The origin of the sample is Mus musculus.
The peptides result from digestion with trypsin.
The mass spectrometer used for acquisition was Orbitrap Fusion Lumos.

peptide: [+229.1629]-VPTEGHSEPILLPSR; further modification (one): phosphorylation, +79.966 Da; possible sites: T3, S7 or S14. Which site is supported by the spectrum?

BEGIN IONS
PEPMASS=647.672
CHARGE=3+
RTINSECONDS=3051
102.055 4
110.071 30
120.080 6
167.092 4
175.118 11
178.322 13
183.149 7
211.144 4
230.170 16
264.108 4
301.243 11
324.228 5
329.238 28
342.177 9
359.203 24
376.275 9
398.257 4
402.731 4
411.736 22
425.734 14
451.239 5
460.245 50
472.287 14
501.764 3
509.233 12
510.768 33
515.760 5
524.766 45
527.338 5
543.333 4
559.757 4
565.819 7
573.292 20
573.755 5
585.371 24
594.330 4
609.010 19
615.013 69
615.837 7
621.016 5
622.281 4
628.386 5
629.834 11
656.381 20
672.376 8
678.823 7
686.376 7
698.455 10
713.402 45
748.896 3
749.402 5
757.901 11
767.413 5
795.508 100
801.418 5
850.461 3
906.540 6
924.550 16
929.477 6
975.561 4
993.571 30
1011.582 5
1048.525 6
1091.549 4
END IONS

Site = S7; peptide = [+229.1629]-VPTEGHS[+79.9663]EPILLPSR. The evidence from b6²⁺ at 425.734, b4 at 656.381 and b5 at 713.402 fits S7 and not T3. Supporting ion data: y3 at 359.203, y5 at 585.371 and y7 at 795.508. Fit: S7, not S14.

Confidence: confident
Labelled peaks:
102.055	E immonium
110.071	H immonium
175.118	y1
183.149	int PI-CO
211.144	int PI
230.170	whole tag
301.243	a1
324.228	int PIL
329.238	b1
342.177	y3-NH3
359.203	y3
398.257	y7²⁺
425.734	b6²⁺
460.245	b7-H3PO4²⁺
472.287	y4
509.233	b7²⁺
524.766	b8-H3PO4²⁺
527.338	b3
565.819	y10-H3PO4²⁺
573.292	b9-H3PO4²⁺
573.755	b8²⁺
585.371	y5
594.330	y11-H3PO4²⁺
615.013	p-H3PO4³⁺
622.281	b9²⁺
628.386	a4
629.834	b10-H3PO4²⁺
656.381	b4
678.823	b10²⁺
686.376	b11-H3PO4²⁺
698.455	y6
713.402	b5
757.901	y14-H3PO4²⁺
795.508	y7
850.461	b6
906.540	y8-H2O
924.550	y8
993.571	y9-H3PO4
1048.525	b8-H3PO4
1091.549	y9